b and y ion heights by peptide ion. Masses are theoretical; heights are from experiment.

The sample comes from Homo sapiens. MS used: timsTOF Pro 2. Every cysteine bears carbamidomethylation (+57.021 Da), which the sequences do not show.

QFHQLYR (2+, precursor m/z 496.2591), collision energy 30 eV
338.182,538 "y2"
413.193,301 "b3"
451.266,585 "y3"
541.252,396 "b4"
579.325,999 "y4"
716.384,491 "y5"
817.399,142 "b6"
863.452,248 "y6"

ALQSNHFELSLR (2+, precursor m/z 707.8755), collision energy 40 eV
288.203,999 "y2"
313.187,447 "b3"
375.235,485 "y3"
400.219,708 "b4"
488.319,313 "y4"
617.362,738 "y5"
651.321,283 "b6"
764.430,768 "y6"
798.389,574 "b7"
901.489,470 "y7"
927.432,261 "b8"
1015.532,500 "y8"
1040.516,656 "b9"
1102.564,462 "y9"
1127.548,157 "b10"
1230.623,268 "y10"

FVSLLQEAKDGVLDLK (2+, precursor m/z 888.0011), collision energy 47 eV
334.176,768 "b3"
375.224,823 "y3"
447.260,856 "b4"
488.308,659 "y4"
560.344,746 "b5"
644.398,944 "y6"
688.403,527 "b6"
759.425,362 "y7"
817.445,384 "b7"
887.520,582 "y8"
888.483,999 "b8"
958.557,615 "y9"
1016.578,549 "b9"
1087.599,439 "y10"
1131.604,593 "b10"
1215.658,571 "y11"
1287.694,549 "b12"
1328.742,395 "y12"
1441.826,615 "y13"
1528.858,549 "y14"
1628.889,329 "b15"

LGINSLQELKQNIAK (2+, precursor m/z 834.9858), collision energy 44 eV
331.234,901 "y3"
445.277,421 "y4"
485.272,496 "b5"
573.336,999 "y5"
598.356,300 "b6"
701.430,165 "y6"
726.414,428 "b7"
814.515,533 "y7"
855.457,338 "b8"
943.557,736 "y8"
968.541,458 "b9"
1071.616,436 "y9"
1096.636,691 "b10"
1184.700,165 "y10"
1224.695,353 "b11"
1271.732,278 "y11"
1385.775,308 "y12"
1451.822,511 "b13"
1522.859,143 "b14"

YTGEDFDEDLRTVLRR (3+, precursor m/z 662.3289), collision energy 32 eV
265.118,309 "b2"
322.140,488 "b3"
322.714,707 "y5 2+"
331.220,275 "y2"
451.182,533 "b4"
457.306,589 "y7 2+"
514.820,870 "y8 2+"
566.209,326 "b5"
579.341,522 "y9 2+"
636.855,544 "y10 2+"
644.420,241 "y5"
710.389,887 "y11 2+"
713.278,421 "b6"
767.902,999 "y12 2+"
828.305,292 "b7"
832.424,421 "y13 2+"
860.934,449 "y14 2+"
905.934,180 "b15 2+"
911.458,573 "y15 2+"
913.605,365 "y7"
1072.374,129 "b9"

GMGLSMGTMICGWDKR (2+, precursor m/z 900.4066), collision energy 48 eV
303.214,816 "y2"
359.175,336 "b4"
418.241,473 "y3"
446.207,557 "b5"
604.320,839 "y4"
634.269,923 "b7"
661.342,458 "y5"
821.372,999 "y6"
866.357,519 "b9"
934.456,732 "y7"
979.441,442 "b10"
1065.497,473 "y8"
1139.472,450 "b11"
1166.545,313 "y9"
1223.566,519 "y10"
1354.606,755 "y11"
1441.639,69 "y12"
1497.599,313 "b14"
1554.723,92 "y13"
1625.694,488 "b15"

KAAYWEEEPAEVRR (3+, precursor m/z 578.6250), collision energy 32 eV
271.176,483 "b3"
331.220,258 "y2"
364.214,999 "y6 2+"
428.735,494 "y7 2+"
430.288,758 "y3"
434.240,461 "b4"
493.257,527 "y8 2+"
557.778,527 "y9 2+"
559.331,511 "y4"
620.319,401 "b5"
630.368,401 "y5"
650.818,834 "y10 2+"
702.328,340 "b12 2+"
727.421,461 "y6"
732.349,577 "y11 2+"
749.362,472 "b6"
767.868,439 "y12 2+"
780.378,483 "b13 2+"
803.386,582 "y13 2+"
856.464,483 "y7"
878.404,489 "b7"
1007.447,252 "b8"
1114.549,302 "y9"
1300.628,285 "y10"

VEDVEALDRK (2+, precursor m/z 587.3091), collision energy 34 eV
229.118,356 "b2"
303.214,310 "y2"
344.145,860 "b3"
418.241,356 "y3"
443.214,157 "b4"
531.325,426 "y4"
572.256,291 "b5"
602.362,999 "y5"
643.293,199 "b6"
731.405,865 "y6"
756.377,208 "b7"
830.473,661 "y7"
871.404,278 "b8"
945.500,694 "y8"
1027.505,106 "b9"
1074.543,171 "y9"

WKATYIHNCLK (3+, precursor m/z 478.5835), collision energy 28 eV
386.219,144 "b3"
420.228,138 "y3"
474.242,307 "y7 2+"
524.766,355 "y8 2+"
534.270,189 "y4"
560.284,263 "y9 2+"
624.332,426 "y10 2+"
650.330,150 "b5"
671.329,999 "y5"
784.413,420 "y6"
947.477,74 "y7"
1048.524,141 "y8"
1119.562,179 "y9"

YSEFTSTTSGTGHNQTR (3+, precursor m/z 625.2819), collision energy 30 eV
251.103,838 "b2"
356.678,807 "y6 2+"
380.145,446 "b3"
479.228,154 "y9 2+"
518.268,277 "y4"
527.214,476 "b4"
529.752,638 "y10 2+"
580.276,438 "y11 2+"
623.792,369 "y12 2+"
655.327,530 "y5"
674.316,684 "y13 2+"
712.349,369 "y6"
747.850,999 "y14 2+"
812.372,530 "y15 2+"
813.396,407 "y7"
855.888,569 "y16 2+"
870.418,138 "y8"
957.450,377 "y9"
1058.497,661 "y10"
1159.545,292 "y11"
1246.577,392 "y12"

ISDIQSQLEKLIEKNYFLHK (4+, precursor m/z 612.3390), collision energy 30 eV
284.172,686 "y2"
316.150,449 "b3"
429.234,333 "b4"
544.324,415 "y4"
707.388,163 "y5"
749.412,999 "b13 2+"
821.430,482 "y6"
837.983,619 "y13 2+"
902.012,272 "y14 2+"
945.528,482 "y15 2+"
1009.557,415 "y16 2+"
1191.652,272 "y9"
1255.689,476 "b11"